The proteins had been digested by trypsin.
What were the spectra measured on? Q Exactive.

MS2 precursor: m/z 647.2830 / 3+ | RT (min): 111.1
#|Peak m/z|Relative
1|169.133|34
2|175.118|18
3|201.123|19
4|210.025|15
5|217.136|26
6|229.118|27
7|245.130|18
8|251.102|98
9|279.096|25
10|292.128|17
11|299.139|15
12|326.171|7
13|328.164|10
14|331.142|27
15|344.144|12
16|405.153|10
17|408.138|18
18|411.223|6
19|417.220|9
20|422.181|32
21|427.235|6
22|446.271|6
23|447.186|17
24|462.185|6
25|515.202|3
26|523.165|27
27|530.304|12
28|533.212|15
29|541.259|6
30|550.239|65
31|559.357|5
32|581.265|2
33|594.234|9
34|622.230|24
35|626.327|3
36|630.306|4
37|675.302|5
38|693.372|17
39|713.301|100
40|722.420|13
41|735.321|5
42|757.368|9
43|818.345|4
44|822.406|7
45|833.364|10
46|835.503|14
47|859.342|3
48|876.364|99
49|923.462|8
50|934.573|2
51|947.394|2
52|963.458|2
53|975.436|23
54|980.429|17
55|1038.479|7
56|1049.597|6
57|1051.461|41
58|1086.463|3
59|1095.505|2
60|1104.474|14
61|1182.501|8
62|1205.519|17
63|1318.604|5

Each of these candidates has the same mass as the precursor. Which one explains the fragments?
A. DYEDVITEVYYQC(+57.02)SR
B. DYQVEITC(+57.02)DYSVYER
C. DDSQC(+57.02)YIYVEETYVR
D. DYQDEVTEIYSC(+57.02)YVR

A; DYEDVITEVYYQC(+57.02)SR. How many b and y ions match? 14 for A, 2 for B, 1 for C and 3 for D.

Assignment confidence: 99%
Marked peaks: y1 (175.118), a2 (251.102), b2 (279.096), int YQ (292.128), int EDV (344.144), y3-NH3 (405.153), b3 (408.138), y3 (422.181), b4 (523.165), y4-NH3 (533.212), y4 (550.239), a5 (594.234), b5 (622.230), y5 (713.301), b6 (735.321), y6-NH3 (859.342), y6 (876.364), b8-H2O (947.394), y7 (975.436), y8-H2O (1086.463), y8 (1104.474), y9 (1205.519), y10 (1318.604)
Probable co-eluting peptide: VEIPSFDIDTEYLQNR (3+), giving b2 (229.118), y3 (417.220), y4 (530.304), y6 (822.406), y8 (1038.479)